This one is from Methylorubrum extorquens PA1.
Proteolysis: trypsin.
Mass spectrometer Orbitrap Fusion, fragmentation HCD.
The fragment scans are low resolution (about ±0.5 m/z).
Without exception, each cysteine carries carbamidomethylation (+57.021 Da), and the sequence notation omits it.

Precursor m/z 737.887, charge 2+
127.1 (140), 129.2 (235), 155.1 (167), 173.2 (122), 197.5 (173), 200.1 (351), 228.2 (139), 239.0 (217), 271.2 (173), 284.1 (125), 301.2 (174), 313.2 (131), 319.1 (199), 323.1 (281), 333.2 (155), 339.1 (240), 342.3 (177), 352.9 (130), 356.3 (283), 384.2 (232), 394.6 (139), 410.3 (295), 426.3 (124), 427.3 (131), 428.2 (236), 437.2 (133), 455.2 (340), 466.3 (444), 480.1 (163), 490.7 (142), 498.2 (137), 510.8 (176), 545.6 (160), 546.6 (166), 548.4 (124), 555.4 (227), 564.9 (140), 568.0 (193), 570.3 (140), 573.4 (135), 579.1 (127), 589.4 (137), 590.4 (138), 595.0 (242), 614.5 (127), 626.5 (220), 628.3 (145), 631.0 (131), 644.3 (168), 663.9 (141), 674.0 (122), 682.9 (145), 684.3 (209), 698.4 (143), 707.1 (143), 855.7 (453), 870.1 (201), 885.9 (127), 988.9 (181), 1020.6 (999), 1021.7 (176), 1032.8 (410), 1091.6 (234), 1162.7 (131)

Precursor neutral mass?
Subtract 1.00728 from the m/z and multiply the result by 2: 1473.759 Da.

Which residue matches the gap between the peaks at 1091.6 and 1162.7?
The residue mass of alanine (A) is 71.0, which matches the gap of 71.1.

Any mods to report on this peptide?
Modifications to report: none.

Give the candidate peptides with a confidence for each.
1) GAALAAPAADAEPPPR [very high]

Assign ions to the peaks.
y10	1020.6
y4	466.3
b3	200.1
b6	455.2
a5	356.3
b2	129.2
y11	1091.6
b5	384.2
y10^2	510.8
y10 isotope	1021.7
b6-18	437.2
a6	427.3
b4	313.2
y12	1162.7
y14^2	674.0

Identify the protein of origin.
HlyC/CorC family transporter (KEC54_17705, A0AAX3WBK9), residues 8 to 23 (shared; other genes: 1).

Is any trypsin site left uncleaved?
No, none.

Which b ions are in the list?
b2, b3, b4, b5 and b6.

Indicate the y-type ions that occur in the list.
y4, y10, y11, y12 and y14.